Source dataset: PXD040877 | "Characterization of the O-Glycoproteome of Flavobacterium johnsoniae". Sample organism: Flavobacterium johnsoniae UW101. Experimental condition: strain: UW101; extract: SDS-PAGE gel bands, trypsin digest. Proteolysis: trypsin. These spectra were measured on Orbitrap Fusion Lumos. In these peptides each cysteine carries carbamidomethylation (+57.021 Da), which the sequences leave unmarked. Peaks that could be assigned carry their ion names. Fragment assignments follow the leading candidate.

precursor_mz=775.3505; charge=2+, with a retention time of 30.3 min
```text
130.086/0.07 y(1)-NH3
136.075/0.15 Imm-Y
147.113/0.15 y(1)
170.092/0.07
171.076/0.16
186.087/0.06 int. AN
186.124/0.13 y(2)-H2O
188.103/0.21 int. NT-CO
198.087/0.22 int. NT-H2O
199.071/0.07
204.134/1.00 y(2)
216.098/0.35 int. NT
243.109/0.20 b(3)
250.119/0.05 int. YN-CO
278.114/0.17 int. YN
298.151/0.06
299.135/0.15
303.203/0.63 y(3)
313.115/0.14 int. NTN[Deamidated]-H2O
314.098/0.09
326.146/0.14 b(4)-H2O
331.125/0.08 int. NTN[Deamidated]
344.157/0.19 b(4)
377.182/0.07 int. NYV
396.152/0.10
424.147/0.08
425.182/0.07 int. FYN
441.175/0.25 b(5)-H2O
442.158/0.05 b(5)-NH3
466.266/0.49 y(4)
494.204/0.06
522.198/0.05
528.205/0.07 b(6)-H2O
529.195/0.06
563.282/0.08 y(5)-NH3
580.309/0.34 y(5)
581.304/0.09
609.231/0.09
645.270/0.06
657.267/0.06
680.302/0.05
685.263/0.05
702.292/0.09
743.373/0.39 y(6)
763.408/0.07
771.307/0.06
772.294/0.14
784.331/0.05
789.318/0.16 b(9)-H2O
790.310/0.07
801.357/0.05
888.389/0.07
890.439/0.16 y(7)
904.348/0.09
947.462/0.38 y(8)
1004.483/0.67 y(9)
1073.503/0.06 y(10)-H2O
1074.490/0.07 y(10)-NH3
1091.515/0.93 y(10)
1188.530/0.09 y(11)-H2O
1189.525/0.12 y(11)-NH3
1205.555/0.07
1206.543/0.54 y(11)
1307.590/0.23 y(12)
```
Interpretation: GANTN[Deamidated]SGGFYNYVGK (0.99)
Monoisotopic mass: 1548.6845 Da
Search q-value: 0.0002
Protein: Endonuclease/exonuclease/phosphatase (Fjoh_0074, A5FNW0)
Protein positions: 85-99
Taxon: Flavobacterium johnsoniae
Neutral mass: 1548.686 Da
Order taken from the database: G1-N3